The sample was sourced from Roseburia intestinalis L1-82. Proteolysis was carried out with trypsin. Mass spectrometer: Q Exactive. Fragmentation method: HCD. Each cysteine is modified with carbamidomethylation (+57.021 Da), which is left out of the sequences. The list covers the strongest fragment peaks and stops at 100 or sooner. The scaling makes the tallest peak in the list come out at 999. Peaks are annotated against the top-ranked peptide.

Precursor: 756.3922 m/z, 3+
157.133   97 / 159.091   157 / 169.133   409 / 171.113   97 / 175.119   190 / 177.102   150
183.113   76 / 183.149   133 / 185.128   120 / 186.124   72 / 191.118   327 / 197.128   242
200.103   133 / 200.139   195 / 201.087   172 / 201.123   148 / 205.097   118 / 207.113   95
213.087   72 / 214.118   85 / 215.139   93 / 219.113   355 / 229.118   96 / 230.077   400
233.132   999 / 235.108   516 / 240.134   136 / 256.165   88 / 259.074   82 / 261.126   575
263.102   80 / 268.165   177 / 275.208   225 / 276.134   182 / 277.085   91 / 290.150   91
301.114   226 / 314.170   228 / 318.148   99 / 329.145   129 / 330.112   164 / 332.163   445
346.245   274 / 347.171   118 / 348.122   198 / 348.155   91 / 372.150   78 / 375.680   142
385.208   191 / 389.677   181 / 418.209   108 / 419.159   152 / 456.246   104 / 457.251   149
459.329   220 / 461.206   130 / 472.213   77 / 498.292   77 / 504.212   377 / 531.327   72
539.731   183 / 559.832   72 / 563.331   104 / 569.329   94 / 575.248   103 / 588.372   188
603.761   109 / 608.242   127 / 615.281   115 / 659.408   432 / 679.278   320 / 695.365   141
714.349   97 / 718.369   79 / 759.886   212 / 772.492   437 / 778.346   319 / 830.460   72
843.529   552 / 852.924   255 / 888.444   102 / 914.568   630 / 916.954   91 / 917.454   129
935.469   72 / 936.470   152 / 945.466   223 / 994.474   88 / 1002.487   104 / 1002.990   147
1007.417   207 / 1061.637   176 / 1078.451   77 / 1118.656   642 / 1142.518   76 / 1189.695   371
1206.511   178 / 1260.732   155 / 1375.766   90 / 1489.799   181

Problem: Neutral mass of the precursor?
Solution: It is 2266.155 Da, since (m/z − 1.00728) × 3 gives that value.

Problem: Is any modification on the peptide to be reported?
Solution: Reportable modification: yes; oxidation on M1 and oxidation on M5.

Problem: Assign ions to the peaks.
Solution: 275.208 [y2 +KK], 346.245 [y3 +A], 459.329 [y4 +I], 588.372 [y5 +E], 659.408 [y6 +A], 772.492 [y7 +L], 843.529 [y8 +A], 914.568 [y9 +A], 1061.637 [y10 +F], 531.327 [y10^2], 1118.656 [y11 +G], 559.832 [y11^2], 1189.695 [y12 +A], 1260.732 [y13 +A], 1375.766 [y14 +D], 1489.799 [y15 +N], 830.460 [y17^2 +AV], 261.126 [b2 +M[+15.9949]L], 332.163 [b3 +A], 461.206 [b4 +E], 608.242 [b5 +M[+15.9949]], 679.278 [b6 +A], 778.346 [b7 +V], 1007.417 [b9 +ND], 1078.451 [b10 +A], 1206.511 [b12 +AG], 197.128 [b2-CH4SO], 268.165 [b3-CH4SO], 615.281 [b6-CH4SO], 714.349 [b7-CH4SO], 1142.518 [b12-CH4SO], 233.132 [a2], 157.133 [internal-LA-CO], 171.113 [internal-AV], 177.102 [internal-GF-CO], 185.128 [internal-LA], 186.124 [internal-VN-CO], 191.118 [internal-FA-CO], 200.103 [internal-AAG], 200.139 [internal-AK], 201.087 [internal-AE], 205.097 [internal-GF], 214.118 [internal-VN], 219.113 [internal-FA], 230.077 [internal-ND], 256.165 [internal-AAL], 259.074 [internal-EM[+15.9949]-H2O], 276.134 [internal-AGF], 277.085 [internal-EM[+15.9949]], 290.150 [internal-FAA], 301.114 [internal-NDA], 314.170 [internal-LAE], 318.148 [internal-M[+15.9949]AV], 329.145 [internal-VND], 330.112 [internal-AEM[+15.9949]-H2O], 347.171 [internal-AAGF], 348.122 [internal-AEM[+15.9949]], 372.150 [internal-NDAA], 385.208 [internal-ALAE], 419.159 [internal-AEM[+15.9949]A]

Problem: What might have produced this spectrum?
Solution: M[+15.9949]LAEM[+15.9949]AVNDAAGFAALAEIAKK 0.90

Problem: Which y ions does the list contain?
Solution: y2, y3, y4, y5, y6, y7, y8, y9, y10, y11, y12, y13, y14, y15 and y17.

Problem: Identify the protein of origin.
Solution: Large ribosomal subunit protein bL20 (rplT, C7GFZ9), residues 94 to 115.

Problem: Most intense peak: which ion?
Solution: The peak at m/z 233.132 is the ion a2, which here means the first 2 residues (ML), charge 1+, minus CO.

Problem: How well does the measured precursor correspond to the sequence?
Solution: Computed m/z 756.3852, giving +9.3 ppm error.